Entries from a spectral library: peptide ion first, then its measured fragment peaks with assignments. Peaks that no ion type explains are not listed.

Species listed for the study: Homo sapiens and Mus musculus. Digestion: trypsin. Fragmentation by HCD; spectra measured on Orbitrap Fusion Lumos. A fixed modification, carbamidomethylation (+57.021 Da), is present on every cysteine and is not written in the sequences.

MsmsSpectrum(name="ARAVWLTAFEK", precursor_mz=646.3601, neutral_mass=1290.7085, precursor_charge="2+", Mz=[147.113,258.145,276.156,423.225,637.848,697.415,798.462,869.495,988.572,1016.566,1017.569,1145.608,1146.611], RelativeIntensity=[100,53,52,37,61,33,26,87,26,63,64,82,88], annotation=["y1","y2-H2O","y2","y3","precursor-NH3^2","b6","b7","b8","a9","b9","b9 M+1","b10","b10 M+1"])
Posterior probability: 98%